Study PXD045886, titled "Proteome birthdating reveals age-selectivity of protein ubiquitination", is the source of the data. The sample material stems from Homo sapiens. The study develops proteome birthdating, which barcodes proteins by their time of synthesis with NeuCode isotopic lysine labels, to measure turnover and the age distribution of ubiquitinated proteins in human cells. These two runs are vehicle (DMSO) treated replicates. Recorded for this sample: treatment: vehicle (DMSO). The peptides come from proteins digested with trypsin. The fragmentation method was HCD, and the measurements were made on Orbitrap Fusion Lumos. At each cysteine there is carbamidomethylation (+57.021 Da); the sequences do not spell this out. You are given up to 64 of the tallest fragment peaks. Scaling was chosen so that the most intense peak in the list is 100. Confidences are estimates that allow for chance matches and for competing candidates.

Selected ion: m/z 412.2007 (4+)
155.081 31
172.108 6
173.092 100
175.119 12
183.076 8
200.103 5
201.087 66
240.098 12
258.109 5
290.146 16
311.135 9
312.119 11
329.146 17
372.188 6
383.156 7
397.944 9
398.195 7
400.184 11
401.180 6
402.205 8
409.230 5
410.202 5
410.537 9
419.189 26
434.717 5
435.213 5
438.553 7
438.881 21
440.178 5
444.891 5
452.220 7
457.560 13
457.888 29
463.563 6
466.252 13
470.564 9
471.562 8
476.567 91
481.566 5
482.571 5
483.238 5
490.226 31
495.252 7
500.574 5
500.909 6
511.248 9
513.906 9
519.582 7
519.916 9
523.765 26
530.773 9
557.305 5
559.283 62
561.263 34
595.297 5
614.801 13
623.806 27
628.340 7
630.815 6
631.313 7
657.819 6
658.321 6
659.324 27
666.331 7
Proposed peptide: AEQAEADKK(+114.04)AAEDR, medium / AEQAEADK(+114.04)KAAEDR, very low
Protein's organism: Homo sapiens
Assignments for the leading candidate:
175.119 y1
290.146 y2
419.189 y3
490.226 y4
561.263 y5
402.205 y6++
466.252 y7++
523.765 y8++
559.283 y9++
623.806 y10++
659.324 y11++
482.571 y12+++
201.087 b2
329.146 b3
400.184 b4
401.180 y3-H2O
614.801 y10-H2O++
183.076 b2-H2O
311.135 b3-H2O
312.119 b3-NH3
383.156 b4-NH3
173.092 a2
372.188 a4
172.108 QA-CO internal
200.103 QA internal
240.098 EQ-H2O internal
258.109 EQ internal
557.305 ADKK(+114.04) internal